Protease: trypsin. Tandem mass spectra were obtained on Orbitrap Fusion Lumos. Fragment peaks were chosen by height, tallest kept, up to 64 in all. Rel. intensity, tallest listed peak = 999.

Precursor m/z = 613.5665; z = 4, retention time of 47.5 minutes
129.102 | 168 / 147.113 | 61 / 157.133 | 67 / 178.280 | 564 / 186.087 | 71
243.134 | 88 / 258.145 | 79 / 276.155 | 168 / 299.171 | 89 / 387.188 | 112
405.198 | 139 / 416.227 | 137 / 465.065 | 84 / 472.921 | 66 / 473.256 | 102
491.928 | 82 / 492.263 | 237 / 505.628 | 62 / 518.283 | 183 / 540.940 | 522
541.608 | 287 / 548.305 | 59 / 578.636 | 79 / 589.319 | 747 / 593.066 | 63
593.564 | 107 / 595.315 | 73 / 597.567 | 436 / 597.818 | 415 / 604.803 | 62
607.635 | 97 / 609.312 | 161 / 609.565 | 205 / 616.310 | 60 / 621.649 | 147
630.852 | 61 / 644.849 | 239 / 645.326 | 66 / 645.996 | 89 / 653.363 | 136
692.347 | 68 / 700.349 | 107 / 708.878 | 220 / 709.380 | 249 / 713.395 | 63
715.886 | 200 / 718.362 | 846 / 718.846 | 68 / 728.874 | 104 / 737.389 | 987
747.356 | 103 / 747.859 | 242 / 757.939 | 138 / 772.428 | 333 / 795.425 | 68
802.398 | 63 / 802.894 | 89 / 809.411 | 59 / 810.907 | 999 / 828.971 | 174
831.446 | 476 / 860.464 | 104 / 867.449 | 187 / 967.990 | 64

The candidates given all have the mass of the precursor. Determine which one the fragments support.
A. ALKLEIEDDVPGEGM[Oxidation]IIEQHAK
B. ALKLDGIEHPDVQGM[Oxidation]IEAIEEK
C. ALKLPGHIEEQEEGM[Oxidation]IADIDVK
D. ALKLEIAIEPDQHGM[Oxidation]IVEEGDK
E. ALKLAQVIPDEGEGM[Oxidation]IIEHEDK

Select B (ALKLDGIEHPDVQGM[Oxidation]IEAIEEK). Number of matched b and y ions: 1 for A, 20 for B, 4 for C, 1 for D and 1 for E.

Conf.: 99%
Marked peaks: b15++ at 810.907, b14++ at 737.389, y6 at 718.362, y5 at 589.319, b15+++ at 540.940, y7 at 831.446, prec-CH4SO++++ at 597.567, prec-CH4SO++++ 13C at 597.818, b13++ 13C at 709.380, b12++ at 644.849, b13++ at 708.878, prec-NH3++++ 13C at 609.565, b16++ at 867.449, y4 at 518.283, y1-H2O at 129.102, y2 at 276.155, prec-NH3++++ at 609.312, b17+++ at 621.649, y3 at 405.198, y7++ at 416.227, y3-H2O at 387.188, y6-H2O at 700.349, b14-NH3++ at 728.874, b13+++ 13C at 473.256, b15-NH3++ 13C at 802.894, IE internal at 243.134, b14+++ at 491.928, y2-H2O at 258.145, b16+++ at 578.636, b11++ at 595.315, QG internal at 186.087, a2 at 157.133, b18+++ at 645.326, b13+++ at 472.921, b15-NH3++ at 802.398, y1 at 147.113